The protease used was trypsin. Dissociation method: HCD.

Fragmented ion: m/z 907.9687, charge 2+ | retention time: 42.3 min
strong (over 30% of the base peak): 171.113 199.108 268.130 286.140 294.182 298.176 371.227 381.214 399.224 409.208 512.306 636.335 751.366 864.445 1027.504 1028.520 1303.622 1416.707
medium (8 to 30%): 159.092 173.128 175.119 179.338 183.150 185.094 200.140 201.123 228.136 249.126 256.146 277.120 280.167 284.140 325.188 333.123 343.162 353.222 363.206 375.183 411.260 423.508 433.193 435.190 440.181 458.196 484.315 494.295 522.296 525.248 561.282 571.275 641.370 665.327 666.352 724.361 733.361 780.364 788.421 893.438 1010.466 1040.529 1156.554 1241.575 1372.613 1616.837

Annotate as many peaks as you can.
{"y2+ +FK": 294.182, "y3+ +D": 409.208, "y4+ +I": 522.296, "y5+ +N": 636.335, "y6+ +N[Deamidated]": 751.366, "y7+ +I": 864.445, "y8+ +Y": 1027.504, "y9+ +E": 1156.554, "y10+ +F": 1303.622, "y11+ +I": 1416.707, "y13+ +SL": 1616.837, "b2+ +TP": 199.108, "b3+ +S": 286.140, "b4+ +L": 399.224, "b5+ +I": 512.306, "b7+ +FE": 788.421, "b3-H2O+": 268.130, "b4-H2O+": 381.214, "b5-H2O+": 494.295, "b6-H2O+": 641.370, "a2+": 171.113, "a4+": 371.227, "a5+": 484.315, "internal SL-CO": 173.128, "internal PS": 185.094, "internal NI-CO": 200.140, "internal SL": 201.123, "internal NI": 228.136, "internal FE-CO": 249.126, "internal FE": 277.120, "internal PSL-H2O": 280.167, "internal PSL": 298.176, "internal IN[Deamidated]N": 343.162, "internal PSLI": 411.260, "internal FEY": 440.181}

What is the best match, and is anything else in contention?
TPSLIFEYIN[Deamidated]NIDFK (0.95)

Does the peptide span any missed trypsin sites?
No, none.